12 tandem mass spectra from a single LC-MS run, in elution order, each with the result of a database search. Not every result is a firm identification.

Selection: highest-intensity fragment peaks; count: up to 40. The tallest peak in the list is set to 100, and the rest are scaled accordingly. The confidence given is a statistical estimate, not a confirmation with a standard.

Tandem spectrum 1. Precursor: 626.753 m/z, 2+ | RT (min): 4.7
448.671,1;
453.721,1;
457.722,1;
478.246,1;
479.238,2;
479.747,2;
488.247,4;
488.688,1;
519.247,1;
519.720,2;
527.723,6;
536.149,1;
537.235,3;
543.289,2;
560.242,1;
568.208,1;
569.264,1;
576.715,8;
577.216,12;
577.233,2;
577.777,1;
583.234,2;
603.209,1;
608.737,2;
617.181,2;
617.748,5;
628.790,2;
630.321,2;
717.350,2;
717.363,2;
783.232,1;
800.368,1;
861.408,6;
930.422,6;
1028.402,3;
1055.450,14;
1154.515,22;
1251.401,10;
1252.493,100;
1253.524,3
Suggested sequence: SHS(ph)GSSSPSPSR (high)
PTMs: phosphorylation on S3; Formula: C45H74N17O23P; Observed mass: 1251.491 Da
Annotation: 543.289: y5, 630.321: y6 +S, 717.350: y7 +S, 861.408: y9 +GS, 1028.402: y10 +S(ph), 583.234: y11^2 +H, 536.149: b5, 930.422: y10-H3PO4, 617.748: parent-H2O^2, 1252.493: parent

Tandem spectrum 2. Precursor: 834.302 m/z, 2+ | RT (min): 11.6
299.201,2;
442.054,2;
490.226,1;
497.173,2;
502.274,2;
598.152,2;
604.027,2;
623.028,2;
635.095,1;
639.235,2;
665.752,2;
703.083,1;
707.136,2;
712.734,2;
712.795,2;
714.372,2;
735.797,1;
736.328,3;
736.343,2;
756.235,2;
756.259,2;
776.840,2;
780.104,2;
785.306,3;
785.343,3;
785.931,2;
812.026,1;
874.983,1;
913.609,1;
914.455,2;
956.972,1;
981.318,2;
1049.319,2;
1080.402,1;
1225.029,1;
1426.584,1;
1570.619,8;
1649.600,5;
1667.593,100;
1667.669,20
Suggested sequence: AS(ph)VRGSS(ph)EEDEDAR (very low); AS(ph)VRGS(ph)SEEDEDAR (very low)
Observed mass: 1666.589 Da
Annotation for the leading candidate: 490.226: y4, 665.752: y11^2, 1080.402: b10-H3PO4, 785.306: parent-H3PO4^2, 1667.593: parent

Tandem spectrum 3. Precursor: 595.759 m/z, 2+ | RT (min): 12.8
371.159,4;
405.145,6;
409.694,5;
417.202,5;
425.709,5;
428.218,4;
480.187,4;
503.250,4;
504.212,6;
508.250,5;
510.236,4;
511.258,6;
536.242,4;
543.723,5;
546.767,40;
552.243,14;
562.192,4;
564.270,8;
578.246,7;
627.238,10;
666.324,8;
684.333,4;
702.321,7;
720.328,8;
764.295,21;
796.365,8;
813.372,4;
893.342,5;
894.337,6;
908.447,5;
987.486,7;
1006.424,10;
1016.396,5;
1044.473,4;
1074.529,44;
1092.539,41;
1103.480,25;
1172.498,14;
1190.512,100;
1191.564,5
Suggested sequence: SPLEHSS(ph)PEK (low); SPLEHS(ph)SPEK (low)
Observed mass: 1189.503 Da
Annotation for the leading candidate: 627.238: y5, 764.295: y6 +H, 893.342: y7 +E, 1006.424: y8 +L, 1103.480: y9 +P, 552.243: y9^2, 564.270: b5, 666.324: y6-H3PO4, 908.447: y8-H3PO4, 503.250: y9-H3PO4^2, 543.723: y9-NH3^2, 720.328: b7-H3PO4, 546.767: parent-H3PO4^2, 1190.512: parent

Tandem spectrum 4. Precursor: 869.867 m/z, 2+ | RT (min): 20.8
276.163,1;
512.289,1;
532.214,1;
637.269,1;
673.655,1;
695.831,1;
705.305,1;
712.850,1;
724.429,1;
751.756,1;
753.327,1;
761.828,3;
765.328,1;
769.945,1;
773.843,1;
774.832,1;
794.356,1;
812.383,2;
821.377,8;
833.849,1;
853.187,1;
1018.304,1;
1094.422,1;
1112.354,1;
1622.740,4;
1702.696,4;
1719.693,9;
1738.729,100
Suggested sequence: SENNSSNS(ph)DIVHVEK (very low); SENNS(ph)SNSDIVHVEK (very low); SENNSS(ph)NSDIVHVEK (very low)
Observed mass: 1737.719 Da
Annotation for the leading candidate: 512.289: y4, 724.429: y6 +IV, 761.828: y13^2, 712.850: y13-H3PO4^2, 753.327: y13-NH3^2, 1738.729: parent

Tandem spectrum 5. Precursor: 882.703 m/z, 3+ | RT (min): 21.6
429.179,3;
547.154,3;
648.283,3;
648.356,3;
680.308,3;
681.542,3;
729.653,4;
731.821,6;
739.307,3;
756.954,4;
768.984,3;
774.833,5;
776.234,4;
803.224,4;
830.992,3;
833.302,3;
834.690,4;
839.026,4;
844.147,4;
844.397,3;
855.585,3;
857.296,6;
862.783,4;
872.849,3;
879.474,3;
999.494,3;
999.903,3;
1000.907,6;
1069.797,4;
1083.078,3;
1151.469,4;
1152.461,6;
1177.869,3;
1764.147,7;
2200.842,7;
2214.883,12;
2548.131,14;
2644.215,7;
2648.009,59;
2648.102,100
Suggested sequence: GSSLSSESS(ph)PVSSPATNHSSPAST(ph)PK (very low); GSSLSSESS(ph)PVSSPATNHSSPAS(ph)TPK (very low); GSSLSSES(ph)SPVSSPATNHSSPAST(ph)PK (very low)
Observed mass: 2645.087 Da
Annotation for the leading candidate: 680.308: y6, 774.833: y15^2, 999.903: y19^2, 2214.883: y21 +SE, 1151.469: y22^2 +S, 648.283: b7

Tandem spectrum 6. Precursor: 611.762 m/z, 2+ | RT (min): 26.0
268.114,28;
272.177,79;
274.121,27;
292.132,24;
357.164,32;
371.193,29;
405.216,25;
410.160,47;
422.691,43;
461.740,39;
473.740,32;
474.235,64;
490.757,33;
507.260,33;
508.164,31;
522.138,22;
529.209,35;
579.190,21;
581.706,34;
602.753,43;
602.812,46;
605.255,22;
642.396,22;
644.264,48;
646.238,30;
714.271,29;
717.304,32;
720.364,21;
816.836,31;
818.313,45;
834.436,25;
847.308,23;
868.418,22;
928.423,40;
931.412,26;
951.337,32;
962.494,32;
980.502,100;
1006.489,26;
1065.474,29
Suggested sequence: FGSLTY(ph)SDPR (high)
PTMs: phosphorylation on Y6; Formula: C51H76N13O20P; Observed mass: 1221.509 Da
Annotation: 272.177: y2 +PR, 474.235: y4 +SD, 818.313: y6 +TY(ph), 292.132: b3 +FGS, 405.216: b4 +L, 274.121: b3-H2O, 602.753: parent-H2O^2

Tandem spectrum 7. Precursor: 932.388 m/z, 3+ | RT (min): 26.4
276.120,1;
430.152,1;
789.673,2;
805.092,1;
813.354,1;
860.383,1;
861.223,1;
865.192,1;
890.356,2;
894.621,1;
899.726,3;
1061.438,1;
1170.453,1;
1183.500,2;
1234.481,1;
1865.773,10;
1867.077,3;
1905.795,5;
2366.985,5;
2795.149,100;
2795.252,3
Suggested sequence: GEGDAPFSEPGTTSTQRPS(ph)S(ph)PETATK (very low); GEGDAPFSEPGTTS(ph)TQRPSS(ph)PETATK (very low); GEGDAPFSEPGTTSTQRPSS(ph)PETAT(ph)K (very low); GEGDAPFSEPGTTSTQRPSS(ph)PET(ph)ATK (very low)
Observed mass: 2794.142 Da
Annotation for the leading candidate: 1905.795: y17, 1061.438: y19^2 +SE, 1183.500: y21^2 +PF, 430.152: b5, 890.356: b9, 899.726: parent-H3PO4^3, 2795.149: parent

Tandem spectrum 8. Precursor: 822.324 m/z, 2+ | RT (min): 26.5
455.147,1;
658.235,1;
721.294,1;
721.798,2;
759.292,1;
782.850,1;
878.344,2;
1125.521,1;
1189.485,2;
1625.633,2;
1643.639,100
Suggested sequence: SDDHPDVVY(ph)ETMR (moderate); SDDHPDVVYET(ph)MR (very low)
Observed mass: 1642.633 Da
Annotation for the leading candidate: 878.344: y6, 1189.485: y9 +PDV, 721.294: y11^2 +DH, 455.147: b4, 1643.639: parent, 721.798: y11^2 13C

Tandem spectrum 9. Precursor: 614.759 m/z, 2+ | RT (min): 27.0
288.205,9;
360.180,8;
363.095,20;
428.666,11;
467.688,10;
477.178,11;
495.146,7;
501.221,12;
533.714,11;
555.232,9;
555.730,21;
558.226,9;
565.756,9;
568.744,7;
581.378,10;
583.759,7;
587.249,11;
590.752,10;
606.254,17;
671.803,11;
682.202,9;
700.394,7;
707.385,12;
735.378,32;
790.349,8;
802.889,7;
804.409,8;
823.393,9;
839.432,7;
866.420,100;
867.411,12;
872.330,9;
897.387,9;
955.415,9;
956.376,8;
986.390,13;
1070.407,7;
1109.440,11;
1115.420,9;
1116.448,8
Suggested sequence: LENLHGAMY(ph)T (very high)
PTMs: phosphorylation on Y9; Formula: C50H78N13O19PS; Observed mass: 1227.503 Da
Annotation: 363.095: y2 +Y(ph)T, 872.330: y7, 986.390: y8 +N, 1115.420: y9 +E, 558.226: y9^2, 735.378: b7, 866.420: b8 +M, 1109.440: b9 +Y(ph), 555.232: b9^2, 707.385: a7, 606.254: parent-NH3^2

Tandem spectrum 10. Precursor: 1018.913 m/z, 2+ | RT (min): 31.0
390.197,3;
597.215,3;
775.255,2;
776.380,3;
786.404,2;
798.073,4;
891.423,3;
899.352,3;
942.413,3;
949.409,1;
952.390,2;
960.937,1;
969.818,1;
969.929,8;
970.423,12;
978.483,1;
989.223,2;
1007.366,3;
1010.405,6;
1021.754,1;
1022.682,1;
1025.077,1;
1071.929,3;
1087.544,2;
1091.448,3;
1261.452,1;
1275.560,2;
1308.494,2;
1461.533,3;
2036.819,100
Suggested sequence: LESLY(ph)SDEEDESAVGADK (very low); LESLYS(ph)DEEDESAVGADK (very low); LES(ph)LYSDEEDESAVGADK (very low)
Observed mass: 2035.811 Da
Annotation for the leading candidate: 390.197: y4, 776.380: y8, 891.423: y9 +D, 1261.452: b10, 969.929: parent-H3PO4^2, 1010.405: parent-NH3^2, 2036.819: parent, 970.423: parent-H3PO4^2 13C

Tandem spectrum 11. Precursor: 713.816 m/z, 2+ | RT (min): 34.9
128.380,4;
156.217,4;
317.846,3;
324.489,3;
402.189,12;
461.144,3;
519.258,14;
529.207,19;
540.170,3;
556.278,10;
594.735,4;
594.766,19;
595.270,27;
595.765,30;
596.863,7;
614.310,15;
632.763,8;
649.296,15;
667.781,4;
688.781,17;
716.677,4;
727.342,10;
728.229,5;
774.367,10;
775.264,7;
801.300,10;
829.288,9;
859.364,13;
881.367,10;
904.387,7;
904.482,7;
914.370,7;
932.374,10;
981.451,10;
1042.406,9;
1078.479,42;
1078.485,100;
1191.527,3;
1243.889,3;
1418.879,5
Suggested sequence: GYQPY(ph)EFTTLK (low); GYQPYEFTT(ph)LK (very low)
Observed mass: 1425.617 Da
Annotation for the leading candidate: 981.451: y7, 1078.485: y8 +P, 594.766: y9-H2O^2, 595.270: y9-NH3^2

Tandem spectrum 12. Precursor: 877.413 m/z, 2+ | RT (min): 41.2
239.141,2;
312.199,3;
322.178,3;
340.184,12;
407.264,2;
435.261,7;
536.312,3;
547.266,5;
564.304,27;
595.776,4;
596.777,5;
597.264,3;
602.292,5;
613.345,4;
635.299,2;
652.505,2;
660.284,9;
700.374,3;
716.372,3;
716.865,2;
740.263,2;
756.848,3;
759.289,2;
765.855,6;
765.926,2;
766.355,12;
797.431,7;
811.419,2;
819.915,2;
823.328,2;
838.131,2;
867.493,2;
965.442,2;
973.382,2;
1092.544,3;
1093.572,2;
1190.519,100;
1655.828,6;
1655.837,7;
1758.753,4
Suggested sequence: LLSYSPES(ph)LQYM(ox)VK (low)
Observed mass: 1752.811 Da
Annotation: 797.431: y6, 1190.519: y9 +PES(ph), 564.304: b5, 1092.544: y9-H3PO4, 536.312: a5

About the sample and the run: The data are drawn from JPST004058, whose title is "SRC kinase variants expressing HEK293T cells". Sample source (organism): Homo sapiens. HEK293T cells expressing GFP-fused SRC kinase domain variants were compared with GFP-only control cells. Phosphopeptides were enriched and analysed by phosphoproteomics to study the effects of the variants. Peptides were produced with trypsin as the protease.